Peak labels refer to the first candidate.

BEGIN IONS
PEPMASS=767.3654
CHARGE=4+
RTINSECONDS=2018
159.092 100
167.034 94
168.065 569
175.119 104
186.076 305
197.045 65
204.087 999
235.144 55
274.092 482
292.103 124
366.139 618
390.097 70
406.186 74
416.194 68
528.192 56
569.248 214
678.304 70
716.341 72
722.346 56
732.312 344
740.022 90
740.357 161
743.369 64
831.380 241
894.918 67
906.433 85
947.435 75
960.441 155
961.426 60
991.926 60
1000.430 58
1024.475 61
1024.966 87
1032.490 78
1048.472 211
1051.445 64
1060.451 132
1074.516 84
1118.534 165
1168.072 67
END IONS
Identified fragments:
  175.119 y1 +R
  406.186 y3 +C(+57.02)A
  569.248 y4 +Y
  732.312 y5 +Y
  831.380 y6 +V
  416.194 y6^2
  894.918 y15^2
  960.441 y16^2 +M
  1024.475 y17^2 +Q
  743.369 b7
  906.433 b8 +Y
  1032.490 b18^2
  722.346 b19^3 +T
  1118.534 b20^2 +A
  1168.072 b21^2 +V
Interpretation: DNAKNSLYLQMNSLRAEDTAVYYC(+57.02)AR (firm)
Intensity explained: 28% | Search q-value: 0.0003 | Neutral mass: 3065.432 Da

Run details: Conditions of this sample: material: plasma. Digestion enzyme: trypsin. Fragmented using HCD.